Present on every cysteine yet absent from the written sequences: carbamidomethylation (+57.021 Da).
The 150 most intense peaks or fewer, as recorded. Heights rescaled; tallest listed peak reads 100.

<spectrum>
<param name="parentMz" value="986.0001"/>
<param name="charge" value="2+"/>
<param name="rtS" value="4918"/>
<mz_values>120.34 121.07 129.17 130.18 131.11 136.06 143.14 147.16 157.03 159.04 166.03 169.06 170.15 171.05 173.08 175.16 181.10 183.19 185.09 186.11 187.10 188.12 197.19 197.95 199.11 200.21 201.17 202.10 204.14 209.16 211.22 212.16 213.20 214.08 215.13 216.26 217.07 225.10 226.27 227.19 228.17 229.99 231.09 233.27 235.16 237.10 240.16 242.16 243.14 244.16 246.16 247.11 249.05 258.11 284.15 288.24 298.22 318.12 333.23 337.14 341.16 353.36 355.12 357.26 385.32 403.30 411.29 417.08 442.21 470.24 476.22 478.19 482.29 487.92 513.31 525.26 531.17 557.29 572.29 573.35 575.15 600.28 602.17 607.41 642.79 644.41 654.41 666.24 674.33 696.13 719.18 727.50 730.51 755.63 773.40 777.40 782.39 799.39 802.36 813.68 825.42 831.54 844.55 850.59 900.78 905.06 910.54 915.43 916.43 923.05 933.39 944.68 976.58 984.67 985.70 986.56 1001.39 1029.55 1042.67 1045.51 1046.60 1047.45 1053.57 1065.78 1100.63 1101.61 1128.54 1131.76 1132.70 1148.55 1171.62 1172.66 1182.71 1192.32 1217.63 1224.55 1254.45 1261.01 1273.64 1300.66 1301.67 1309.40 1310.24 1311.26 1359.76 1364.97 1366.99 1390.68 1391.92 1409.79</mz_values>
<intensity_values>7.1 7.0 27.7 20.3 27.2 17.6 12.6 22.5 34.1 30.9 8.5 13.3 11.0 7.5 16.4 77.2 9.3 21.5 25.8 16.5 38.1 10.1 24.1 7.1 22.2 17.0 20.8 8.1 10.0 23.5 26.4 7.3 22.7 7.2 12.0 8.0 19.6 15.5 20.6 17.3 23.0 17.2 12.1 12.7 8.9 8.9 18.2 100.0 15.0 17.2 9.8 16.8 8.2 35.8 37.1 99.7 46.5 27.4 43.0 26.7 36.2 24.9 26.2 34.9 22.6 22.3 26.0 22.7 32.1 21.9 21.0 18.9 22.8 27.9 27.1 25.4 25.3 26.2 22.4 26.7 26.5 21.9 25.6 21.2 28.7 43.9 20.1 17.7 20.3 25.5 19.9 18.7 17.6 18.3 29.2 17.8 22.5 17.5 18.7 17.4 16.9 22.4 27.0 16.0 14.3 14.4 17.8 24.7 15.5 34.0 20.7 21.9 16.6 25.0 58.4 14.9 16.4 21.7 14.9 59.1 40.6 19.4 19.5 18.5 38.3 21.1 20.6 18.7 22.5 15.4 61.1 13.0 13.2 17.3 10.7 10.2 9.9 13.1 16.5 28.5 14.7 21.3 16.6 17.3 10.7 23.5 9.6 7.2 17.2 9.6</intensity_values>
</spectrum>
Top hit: LQVSGWEAANAAELQDIR
Reliability: very strong, 99%
Chemical formula: C85H135N25O29 | Theoretical neutral mass: 1969.9858 Da | Mass error: -0.1 ppm | Backbone bonds with an ion: 13 of 17 | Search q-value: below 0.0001 | Protein's organism: Mycolicibacterium smegmatis | Precursor neutral mass: 1969.986 Da | Residues whose order the peaks leave open: L1-Q2, S4-W6, L14-Q15
Assignments: y1 +R 175.16; y2 +I 288.24; y3 +D 403.30; y5 +LQ 644.41; y6 +E 773.40; y7 +A 844.55; y8 +A 915.43; y9 +N 1029.55; y10 +A 1100.63; y11 +A 1171.62; y12 +E 1300.66; b2 +LQ 242.16; b3 +V 341.16; y1-H2O 157.03; y4-H2O 513.31; b2-NH3 225.10; b4-NH3 411.29; b6-NH3 654.41; b7-H2O 782.39; imm. W 159.04; y8 13C 916.43; y10 13C 1101.61; y11 13C 1172.66; y12 13C 1301.67

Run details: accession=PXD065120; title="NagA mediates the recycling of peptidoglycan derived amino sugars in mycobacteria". Derived from Mycolicibacterium smegmatis. The protein sample was treated with trypsin for digestion. Acquisition was done on Orbitrap Fusion. Fragment tolerance: 0.5 m/z.